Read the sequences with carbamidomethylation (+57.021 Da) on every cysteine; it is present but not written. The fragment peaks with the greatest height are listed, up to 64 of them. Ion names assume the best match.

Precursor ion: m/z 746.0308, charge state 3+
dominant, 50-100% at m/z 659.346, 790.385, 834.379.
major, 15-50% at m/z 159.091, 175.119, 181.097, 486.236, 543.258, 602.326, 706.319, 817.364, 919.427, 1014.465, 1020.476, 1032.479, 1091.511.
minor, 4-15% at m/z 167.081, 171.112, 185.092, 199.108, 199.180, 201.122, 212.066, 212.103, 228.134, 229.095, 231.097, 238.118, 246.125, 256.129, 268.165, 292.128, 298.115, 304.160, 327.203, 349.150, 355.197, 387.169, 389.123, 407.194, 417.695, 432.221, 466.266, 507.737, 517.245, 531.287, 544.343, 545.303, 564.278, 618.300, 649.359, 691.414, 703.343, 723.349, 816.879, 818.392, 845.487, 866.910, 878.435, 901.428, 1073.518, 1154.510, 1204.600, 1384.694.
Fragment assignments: [(175.119, "y1 +R"), (304.160, "y2 +E"), (432.221, "y3 +Q"), (545.303, "y4 +L"), (602.326, "y5 +G"), (659.346, "y6 +G"), (790.385, "y7 +M"), (919.427, "y8 +E"), (1020.476, "y9 +T"), (1091.511, "y10 +A"), (1204.600, "y11 +L"), (387.169, "b4"), (486.236, "b5 +V"), (543.258, "b6 +G"), (706.319, "b7 +Y"), (834.379, "b8 +Q"), (1032.479, "b10 +PT"), (1384.694, "y13-18"), (866.910, "y16-18^2+"), (1014.465, "b10-18"), (167.081, "int(PS-18)"), (171.112, "int(AV)"), (181.097, "int(PT-18)"), (185.092, "int(PS)"), (199.108, "int(PT)"), (228.134, "int(AVG)"), (231.097, "int(TE)"), (238.118, "int(PSA-18)"), (256.129, "int(PSA)"), (292.128, "int(YQ)"), (349.150, "int(GYQ)"), (355.197, "int(PSAV)")]
Assignment: MPSAVGYQPTLATEMGGLQER, 99%
Modifications: none
Elemental formula: C95H154N26O32S2
Precursor error: +1.9 ppm
Intensity explained: 70%
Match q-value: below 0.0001
Source protein: ATP synthase subunit beta (atpB, G9FI98)
Measured neutral mass: 2235.071 Da

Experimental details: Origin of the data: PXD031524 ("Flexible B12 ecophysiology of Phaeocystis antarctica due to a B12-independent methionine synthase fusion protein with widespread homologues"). The sample is from Phaeocystis antarctica. Protease: trypsin. MS instrument: Q Exactive.